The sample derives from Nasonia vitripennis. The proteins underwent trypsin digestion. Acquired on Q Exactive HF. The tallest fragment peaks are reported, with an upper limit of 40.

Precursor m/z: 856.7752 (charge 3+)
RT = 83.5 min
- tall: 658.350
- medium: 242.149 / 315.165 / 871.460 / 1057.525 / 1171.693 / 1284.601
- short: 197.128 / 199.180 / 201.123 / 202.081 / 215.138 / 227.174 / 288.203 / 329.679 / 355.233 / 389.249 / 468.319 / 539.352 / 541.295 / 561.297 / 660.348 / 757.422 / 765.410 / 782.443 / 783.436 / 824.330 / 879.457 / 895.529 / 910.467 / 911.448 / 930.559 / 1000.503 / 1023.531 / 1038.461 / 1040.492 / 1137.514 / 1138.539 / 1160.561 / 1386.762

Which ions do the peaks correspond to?
m/z 197.13: internal-VP
m/z 199.18: internal-LL-CO
m/z 215.14: internal-TL
m/z 227.17: internal-LL
m/z 242.15: b3
m/z 288.20: y2
m/z 329.68: y6²⁺
m/z 355.23: b4
m/z 389.25: y3
m/z 468.32: b5
m/z 539.35: b6
m/z 561.30: y5
m/z 658.35: y6
m/z 757.42: y7
m/z 765.41: b8-NH3
m/z 782.44: b8
m/z 871.46: y8
m/z 895.53: b9
m/z 1000.50: y9
m/z 1040.49: y10-NH3
m/z 1057.53: y10

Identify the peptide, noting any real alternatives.
AAVLLANEIIEDC(cam)VGENVPGDTLR
Est. probability: 99%